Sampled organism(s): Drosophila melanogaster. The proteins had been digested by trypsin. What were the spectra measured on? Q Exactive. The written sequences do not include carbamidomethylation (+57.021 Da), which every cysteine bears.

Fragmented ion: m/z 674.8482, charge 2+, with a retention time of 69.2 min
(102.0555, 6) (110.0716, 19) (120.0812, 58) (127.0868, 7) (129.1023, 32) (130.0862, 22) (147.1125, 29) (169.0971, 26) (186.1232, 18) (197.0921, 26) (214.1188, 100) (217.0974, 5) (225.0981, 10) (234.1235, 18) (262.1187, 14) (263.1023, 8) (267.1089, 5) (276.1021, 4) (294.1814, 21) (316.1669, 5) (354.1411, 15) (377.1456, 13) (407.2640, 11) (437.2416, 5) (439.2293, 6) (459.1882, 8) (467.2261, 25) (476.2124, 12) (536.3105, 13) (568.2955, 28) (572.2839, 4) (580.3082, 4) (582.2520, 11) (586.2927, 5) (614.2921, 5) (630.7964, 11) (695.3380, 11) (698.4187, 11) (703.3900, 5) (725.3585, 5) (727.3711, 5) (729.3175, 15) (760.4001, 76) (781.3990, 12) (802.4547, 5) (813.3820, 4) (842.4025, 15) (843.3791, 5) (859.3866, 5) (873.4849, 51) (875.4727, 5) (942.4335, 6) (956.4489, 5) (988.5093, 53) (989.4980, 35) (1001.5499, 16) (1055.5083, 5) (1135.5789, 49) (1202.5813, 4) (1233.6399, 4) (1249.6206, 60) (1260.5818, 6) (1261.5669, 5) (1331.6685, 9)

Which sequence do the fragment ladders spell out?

Precursor m/z 674.8482 at 2+ works out to 1347.682 Da neutral mass.

The y ions, taken from the C-terminus, build up from water plus a proton (19.018):
y1 147.1125: +128.0947 = K
y2 294.1814: +147.0689 = F
y3 407.2640: +113.0826 = L/I
y4 536.3105: +129.0465 = E
y6 760.4001: +224.0896 = a gap that could be H + S
y7 873.4849: +113.0848 = L/I
y8 988.5093: +115.0244 = D
y9 1135.5789: +147.0696 = F
y10 1249.6206: +114.0417 = N
The gap from the last y ion to the whole peptide (MH+) is 99.07, which corresponds to V

b ions in order from the N-terminus, measured from a proton (1.007):
b2 214.1188: +213.1115 = a gap that could be G + R, or N + V
b4 476.2124: +262.0936 = a gap that could be D + F, or M + M
b(n) 813.3820: +337.1696 = residues left unassigned
b(n) 942.4335: +129.0515 = E
b(n) 1055.5083: +113.0748 = L/I
b(n) 1202.5813: +147.0730 = F
Taking water and the last b ion from MH+ leaves 128.10 = K

Reading, N- to C-terminus: VNFDL{224.0896}ELFK (unresolved stretches are given as masses). I and L are not distinguished.

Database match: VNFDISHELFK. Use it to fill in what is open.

SH accounts for the 224.0896 gap (calc. 224.091).
Calculated mass 1347.682 Da; observed 1347.682 Da.

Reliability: 99%
Interpreted peaks: {"imm E": 102.0555, "imm H": 110.0716, "imm F": 120.0812, "y1-H2O+": 129.1023, "y1-NH3+": 130.0862, "y1+": 147.1125, "a2+": 186.1232, "b2-NH3+": 197.0921, "b2+": 214.1188, "int. SH": 225.0981, "int. NF-CO": 234.1235, "int. NF": 262.1187, "int. FD": 263.1023, "int. HE": 267.1089, "y2+": 294.1814, "int. SHE": 354.1411, "int. NFD": 377.1456, "y3+": 407.2640, "y7++": 437.2416, "b4-NH3+": 459.1882, "int. ISHE": 467.2261, "b4+": 476.2124, "y4+": 536.3105, "y9++": 568.2955, "y6+": 760.4001, "b7+": 813.3820, "y7+": 873.4849, "b8+": 942.4335, "y8+": 988.5093, "b9+": 1055.5083, "y9+": 1135.5789, "b10+": 1202.5813, "y10+": 1249.6206}
Another precursor seems to contribute: GAM[+15.9949]AGAAVCVGVLR, 2+, precursor 674.34. Ions: b3+ 276.1021, y6+ 703.3900, y7+ 802.4547, y10+ 1001.5499